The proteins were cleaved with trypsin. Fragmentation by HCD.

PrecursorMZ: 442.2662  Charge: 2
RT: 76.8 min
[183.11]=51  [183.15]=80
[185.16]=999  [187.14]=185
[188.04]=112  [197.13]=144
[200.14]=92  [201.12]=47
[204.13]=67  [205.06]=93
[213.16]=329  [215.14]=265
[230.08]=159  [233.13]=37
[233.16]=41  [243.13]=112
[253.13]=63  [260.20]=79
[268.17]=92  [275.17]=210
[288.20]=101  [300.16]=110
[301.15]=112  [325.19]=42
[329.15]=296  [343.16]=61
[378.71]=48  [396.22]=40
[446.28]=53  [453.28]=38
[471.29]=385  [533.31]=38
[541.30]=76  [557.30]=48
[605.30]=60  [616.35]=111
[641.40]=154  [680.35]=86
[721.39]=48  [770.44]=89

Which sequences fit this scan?
  IEGIPVAGK [very strong, 99%]

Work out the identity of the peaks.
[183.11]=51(?)  [183.15]=80(?)
[185.16]=999(?)  [187.14]=185(?)
[188.04]=112(?)  [197.13]=144(?)
[200.14]=92(?)  [201.12]=47(?)
[204.13]=67(y2)  [205.06]=93(?)
[213.16]=329(?)  [215.14]=265(a2)
[230.08]=159(?)  [233.13]=37(?)
[233.16]=41(?)  [243.13]=112(b2)
[253.13]=63(?)  [260.20]=79(?)
[268.17]=92(int(GIP))  [275.17]=210(y3)
[288.20]=101(?)  [300.16]=110(b3)
[301.15]=112(?)  [325.19]=42(int(PVAG))
[329.15]=296(?)  [343.16]=61(?)
[378.71]=48(?)  [396.22]=40(?)
[446.28]=53(?)  [453.28]=38(?)
[471.29]=385(y5)  [533.31]=38(?)
[541.30]=76(?)  [557.30]=48(?)
[605.30]=60(?)  [616.35]=111(?)
[641.40]=154(y7)  [680.35]=86(?)
[721.39]=48(?)  [770.44]=89(y8)